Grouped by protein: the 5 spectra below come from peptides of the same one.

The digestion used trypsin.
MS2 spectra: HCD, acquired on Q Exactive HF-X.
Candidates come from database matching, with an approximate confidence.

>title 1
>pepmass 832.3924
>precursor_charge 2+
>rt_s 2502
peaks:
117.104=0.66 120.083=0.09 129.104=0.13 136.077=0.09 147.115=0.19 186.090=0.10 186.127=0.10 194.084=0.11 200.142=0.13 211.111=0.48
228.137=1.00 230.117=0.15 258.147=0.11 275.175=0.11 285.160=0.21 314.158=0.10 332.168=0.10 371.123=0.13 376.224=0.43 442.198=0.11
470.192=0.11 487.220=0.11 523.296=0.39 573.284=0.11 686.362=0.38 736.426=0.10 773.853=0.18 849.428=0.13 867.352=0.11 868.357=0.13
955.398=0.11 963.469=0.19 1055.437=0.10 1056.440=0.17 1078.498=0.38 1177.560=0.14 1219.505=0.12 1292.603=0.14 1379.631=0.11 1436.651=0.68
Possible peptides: {"VQGSDVDNYYFTQK": "near certain, 99%"}
Peak assignments:
* 147.12 = y1
* 275.18 = y2
* 376.22 = y3
* 523.30 = y4
* 686.36 = y5
* 849.43 = y6
* 963.47 = y7
* 1078.50 = y8
* 1177.56 = y9
* 1292.60 = y10
* 1379.63 = y11
* 1436.65 = y12
* 228.14 = b2
* 285.16 = b3
* 487.22 = b5
* 129.10 = y1-H2O
* 258.15 = y2-NH3
* 773.85 = y13-H2O++
* 211.11 = b2-NH3
* 470.19 = b5-NH3
* 200.14 = a2
* 186.09 = internal QG
* 230.12 = internal TQ
* 120.08 = imm. F
* 136.08 = imm. Y

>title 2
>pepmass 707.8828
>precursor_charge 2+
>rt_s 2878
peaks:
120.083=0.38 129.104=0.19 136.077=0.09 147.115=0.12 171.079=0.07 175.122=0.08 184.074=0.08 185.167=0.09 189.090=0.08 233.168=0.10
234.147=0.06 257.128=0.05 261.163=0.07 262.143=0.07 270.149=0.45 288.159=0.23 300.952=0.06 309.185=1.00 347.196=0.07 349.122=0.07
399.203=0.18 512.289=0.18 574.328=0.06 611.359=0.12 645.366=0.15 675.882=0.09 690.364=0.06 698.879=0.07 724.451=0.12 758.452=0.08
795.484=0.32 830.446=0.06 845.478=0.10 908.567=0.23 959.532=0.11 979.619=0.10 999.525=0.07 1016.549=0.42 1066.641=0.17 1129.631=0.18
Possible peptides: {"GSGM(ox)SALALVLHDK": "near certain, 99%"}
Peak assignments:
* 147.12 = y1
* 262.14 = y2
* 399.20 = y3
* 512.29 = y4
* 611.36 = y5
* 795.48 = y7
* 908.57 = y8
* 1066.64 = y10
* 349.12 = b4
* 1016.55 = b11
* 129.10 = y1-H2O
* 184.07 = b3-H2O
* 675.88 = prec-CH4SO++
* 698.88 = prec-H2O++

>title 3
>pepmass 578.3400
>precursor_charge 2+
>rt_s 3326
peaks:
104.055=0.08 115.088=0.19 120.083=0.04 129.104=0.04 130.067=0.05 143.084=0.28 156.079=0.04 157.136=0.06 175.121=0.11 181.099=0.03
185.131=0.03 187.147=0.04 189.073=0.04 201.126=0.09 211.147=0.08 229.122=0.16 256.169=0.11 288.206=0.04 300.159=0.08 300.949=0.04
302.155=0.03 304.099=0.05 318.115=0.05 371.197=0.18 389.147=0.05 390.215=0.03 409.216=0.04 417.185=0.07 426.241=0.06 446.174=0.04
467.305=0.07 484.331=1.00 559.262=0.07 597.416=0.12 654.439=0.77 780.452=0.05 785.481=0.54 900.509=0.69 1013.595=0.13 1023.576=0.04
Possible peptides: {"AALDMGIPVIR": "near certain, 99%"}
Peak assignments:
* 175.12 = y1
* 288.21 = y2
* 484.33 = y4
* 597.42 = y5
* 654.44 = y6
* 785.48 = y7
* 900.51 = y8
* 1013.60 = y9
* 143.08 = b2
* 256.17 = b3
* 371.20 = b4
* 559.26 = b6
* 467.31 = y4-NH3
* 115.09 = a2
* 157.14 = internal AL-CO
* 185.13 = internal AL
* 189.07 = internal MG
* 201.13 = internal LD-CO
* 211.15 = internal IP
* 229.12 = internal LD
* 300.16 = internal ALD
* 304.10 = internal DMG
* 417.19 = internal LDMG
* 104.06 = imm. M

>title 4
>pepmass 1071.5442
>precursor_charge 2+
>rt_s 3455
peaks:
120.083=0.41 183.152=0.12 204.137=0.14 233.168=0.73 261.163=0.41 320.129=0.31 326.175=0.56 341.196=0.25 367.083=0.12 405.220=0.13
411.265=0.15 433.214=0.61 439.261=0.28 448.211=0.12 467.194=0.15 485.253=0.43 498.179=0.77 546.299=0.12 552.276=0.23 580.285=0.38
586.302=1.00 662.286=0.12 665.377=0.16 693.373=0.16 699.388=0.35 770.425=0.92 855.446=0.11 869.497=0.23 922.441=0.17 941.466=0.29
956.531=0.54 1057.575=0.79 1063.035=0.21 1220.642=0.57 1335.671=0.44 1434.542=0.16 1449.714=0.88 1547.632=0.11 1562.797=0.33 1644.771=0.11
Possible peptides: {"FIGDFLNDYTSVAITGSHGK": "near certain, 99%"}
Peak assignments:
* 204.14 = y2
* 341.20 = y3
* 485.25 = y5
* 586.30 = y6
* 699.39 = y7
* 770.43 = y8
* 869.50 = y9
* 956.53 = y10
* 1057.58 = y11
* 1220.64 = y12
* 1335.67 = y13
* 1449.71 = y14
* 1562.80 = y15
* 855.45 = y16++
* 941.47 = y18++
* 261.16 = b2
* 433.21 = b4
* 580.29 = b5
* 693.37 = b6
* 922.44 = b8
* 233.17 = a2
* 405.22 = a4
* 665.38 = a6
* 1063.04 = prec-NH3++
* 320.13 = internal GDF
* 120.08 = imm. F

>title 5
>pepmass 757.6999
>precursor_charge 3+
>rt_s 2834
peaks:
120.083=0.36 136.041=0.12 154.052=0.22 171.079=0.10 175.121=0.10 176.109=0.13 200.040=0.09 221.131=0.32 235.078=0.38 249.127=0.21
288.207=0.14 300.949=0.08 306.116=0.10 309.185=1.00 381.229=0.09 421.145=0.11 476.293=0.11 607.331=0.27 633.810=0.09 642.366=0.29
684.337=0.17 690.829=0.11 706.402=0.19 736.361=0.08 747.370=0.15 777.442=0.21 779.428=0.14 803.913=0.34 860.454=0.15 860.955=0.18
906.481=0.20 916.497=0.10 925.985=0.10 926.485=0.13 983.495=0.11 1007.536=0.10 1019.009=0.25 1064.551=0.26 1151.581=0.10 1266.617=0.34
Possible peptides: {"SM(ox)ADMIIIDDYAHHPQEIR": "near certain, 99%"}
Peak assignments:
* 175.12 = y1
* 288.21 = y2
* 642.37 = y5
* 779.43 = y6
* 690.83 = y11++
* 747.37 = y12++
* 803.91 = y13++
* 860.45 = y14++
* 925.99 = y15++
* 983.50 = y16++
* 1019.01 = y17++
* 235.08 = b2
* 306.12 = b3
* 421.15 = b4
* 171.08 = b2-CH4SO
* 860.96 = y14++ iso1
* 926.49 = y15++ iso1

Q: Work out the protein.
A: UDP-N-acetylmuramate--L-alanine ligase (murC, A0AAW9K8G0, Carnobacterium maltaromaticum).

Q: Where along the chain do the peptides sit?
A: GSGMSALALVLHDK (14-27), VQGSDVDNYYFTQK (31-44), AALDMGIPVIR (82-92), FIGDFLNDYTSVAITGSHGK (96-115), SMADMIIIDDYAHHPQEIR (306-324).

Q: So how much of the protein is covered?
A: That is 78 of 443 residues, so 18%.